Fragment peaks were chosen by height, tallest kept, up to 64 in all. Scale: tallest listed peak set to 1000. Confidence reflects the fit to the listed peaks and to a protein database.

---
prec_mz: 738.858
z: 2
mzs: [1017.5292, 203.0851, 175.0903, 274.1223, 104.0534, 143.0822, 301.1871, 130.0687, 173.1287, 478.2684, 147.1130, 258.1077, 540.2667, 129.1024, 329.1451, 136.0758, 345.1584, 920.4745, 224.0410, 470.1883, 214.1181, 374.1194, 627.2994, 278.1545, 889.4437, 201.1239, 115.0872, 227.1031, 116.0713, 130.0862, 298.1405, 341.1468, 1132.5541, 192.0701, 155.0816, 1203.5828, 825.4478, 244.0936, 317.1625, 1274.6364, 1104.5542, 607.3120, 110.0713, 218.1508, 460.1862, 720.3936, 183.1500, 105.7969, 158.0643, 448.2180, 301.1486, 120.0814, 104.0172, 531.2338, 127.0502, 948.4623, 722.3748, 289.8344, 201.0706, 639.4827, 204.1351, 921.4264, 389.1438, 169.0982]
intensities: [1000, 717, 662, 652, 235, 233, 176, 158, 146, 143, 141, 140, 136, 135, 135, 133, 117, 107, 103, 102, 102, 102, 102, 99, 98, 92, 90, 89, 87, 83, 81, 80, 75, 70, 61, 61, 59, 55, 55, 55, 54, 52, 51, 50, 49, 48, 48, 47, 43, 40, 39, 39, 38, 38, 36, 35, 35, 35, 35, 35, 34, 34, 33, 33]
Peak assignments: 147.1130 y1 +K; 278.1545 y2 +M; 478.2684 y4 +SI; 607.3120 y5 +E; 720.3936 y6 +L; 920.4745 y8 +GE[Methyl]; 1017.5292 y9 +P; 1132.5541 y10 +D; 1203.5828 y11 +A; 1274.6364 y12 +A; 203.0851 b2 +MA; 274.1223 b3 +A; 345.1584 b4 +A; 460.1862 b5 +D; 129.1024 y1-H2O; 130.0862 y1-NH3; 175.0903 a2; 317.1625 a4; 115.0872 int. AA-CO; 143.0822 int. AA; 155.0816 int. PG; 173.1287 int. SI-CO; 201.1239 int. SI; 214.1181 int. AAA; 258.1077 int. AAD; 298.1405 int. PGE[Methyl]; 329.1451 int. AAAD; 341.1468 int. ADPG; 540.2667 int. PGE[Methyl]LE; 627.2994 int. PGE[Methyl]LES; 104.0534 imm M
Matches: {"MAAADPGE[Methyl]LESIMK": 0.90}
Formula: C62H105N15O22S2 | Theoretical neutral mass: 1475.7000 Da | Share of listed intensity explained: 74% | Species: Bacillus subtilis

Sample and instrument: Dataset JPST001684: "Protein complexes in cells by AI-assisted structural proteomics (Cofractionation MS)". Taxon: Bacillus subtilis subsp. subtilis str. 168. The sample: strain: 168. The protease used was trypsin. MS instrument: Q Exactive.